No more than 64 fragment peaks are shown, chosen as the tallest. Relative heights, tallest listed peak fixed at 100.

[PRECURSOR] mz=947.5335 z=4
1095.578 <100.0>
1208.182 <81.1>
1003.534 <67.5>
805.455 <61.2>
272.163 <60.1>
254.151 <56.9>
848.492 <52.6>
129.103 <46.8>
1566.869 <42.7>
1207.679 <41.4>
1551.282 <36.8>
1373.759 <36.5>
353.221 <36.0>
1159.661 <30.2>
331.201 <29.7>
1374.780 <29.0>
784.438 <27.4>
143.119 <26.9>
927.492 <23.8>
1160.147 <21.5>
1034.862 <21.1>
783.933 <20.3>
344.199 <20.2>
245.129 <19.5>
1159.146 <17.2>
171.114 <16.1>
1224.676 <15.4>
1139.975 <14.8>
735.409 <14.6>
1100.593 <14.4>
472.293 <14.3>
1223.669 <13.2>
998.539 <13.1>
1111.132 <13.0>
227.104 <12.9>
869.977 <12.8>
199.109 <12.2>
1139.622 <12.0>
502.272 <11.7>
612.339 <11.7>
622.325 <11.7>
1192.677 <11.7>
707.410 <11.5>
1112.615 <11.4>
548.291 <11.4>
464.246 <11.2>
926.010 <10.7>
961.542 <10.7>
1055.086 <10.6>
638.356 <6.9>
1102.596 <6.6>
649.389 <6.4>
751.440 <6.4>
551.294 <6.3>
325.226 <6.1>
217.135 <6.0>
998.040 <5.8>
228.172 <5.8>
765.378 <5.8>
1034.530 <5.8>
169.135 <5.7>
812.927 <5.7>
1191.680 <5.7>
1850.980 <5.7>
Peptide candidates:
1. GITVPEKLKEFMPPGLQELIPFVKPAPIEQEPSK	good, 90%
Modifications: none | Chemical formula: C177H284N40O49S | Calculated monoisotopic mass: 3786.0682 Da | Explained intensity: 72% | From protein: Serine--tRNA ligase, cytoplasmic (SARS1, P49591) | Protein's organism: Homo sapiens | Observed mass: 3786.105 Da | Residues the ladder does not order: G1-I2, P5-M12, G15-Q17, F22-V23, P25-A26, P27-E31, P32-K34
Annotated peaks:
129.103,y1-H2O
143.119,a2
171.114,b2
199.109,internal PE-CO
217.135,internal PF-CO
227.104,internal PE
228.172,internal VK
245.129,internal PF
254.151,b3-H2O
272.163,b3
325.226,internal VKP
331.201,y3
344.199,internal PFV
353.221,b4-H2O
464.246,y8²⁺
472.293,internal PFVK
548.291,y10²⁺
612.339,y11²⁺
622.325,internal PPGLQE
638.356,internal PGLQEL
707.410,b7-H2O
735.409,y13²⁺
783.933,y14²⁺
784.438,b14²⁺
805.455,y22³⁺
927.492,y8
961.542,y17²⁺
998.040,b18²⁺
998.539,b18²⁺ iso1
1095.578,y10
1111.132,b20²⁺
1139.622,y30³⁺
1159.146,y21²⁺
1159.661,b21²⁺
1207.679,y22²⁺
1208.182,y22²⁺ iso1
1223.669,y11
1224.676,b22-NH3²⁺
1373.759,b12
1566.869,y14

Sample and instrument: Taxonomy: Homo sapiens. Digestion: trypsin. Fragmentation = HCD.